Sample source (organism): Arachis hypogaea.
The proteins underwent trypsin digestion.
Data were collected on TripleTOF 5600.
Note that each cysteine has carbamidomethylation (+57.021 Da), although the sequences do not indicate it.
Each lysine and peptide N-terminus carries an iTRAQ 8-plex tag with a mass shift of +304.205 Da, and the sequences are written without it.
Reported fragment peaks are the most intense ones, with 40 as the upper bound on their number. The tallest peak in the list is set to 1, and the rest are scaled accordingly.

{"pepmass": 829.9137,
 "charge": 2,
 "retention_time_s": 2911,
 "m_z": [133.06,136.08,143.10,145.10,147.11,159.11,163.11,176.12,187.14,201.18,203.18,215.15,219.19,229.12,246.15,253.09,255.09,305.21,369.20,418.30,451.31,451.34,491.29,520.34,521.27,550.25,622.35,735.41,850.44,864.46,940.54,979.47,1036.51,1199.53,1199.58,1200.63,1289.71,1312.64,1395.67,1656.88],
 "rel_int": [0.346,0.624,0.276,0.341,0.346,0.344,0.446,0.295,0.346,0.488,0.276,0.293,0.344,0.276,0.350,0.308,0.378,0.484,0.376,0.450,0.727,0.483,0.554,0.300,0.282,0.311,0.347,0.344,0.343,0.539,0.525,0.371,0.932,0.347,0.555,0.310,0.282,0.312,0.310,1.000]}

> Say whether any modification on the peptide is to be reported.
Yes, report deamidation on N5.

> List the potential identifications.
WMIEN(deam)GYITLN (firm)

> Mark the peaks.
y1 (133.06), immonium Y (136.08), y2 (246.15), whole tag (305.21), b1 (491.29), b3 (735.41), b4 (864.46), b5 (979.47), b6 (1036.51), b7 (1199.58), b8 (1312.64), b9-H2O (1395.67)

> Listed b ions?
b1, b3, b4, b5, b6, b7 and b8.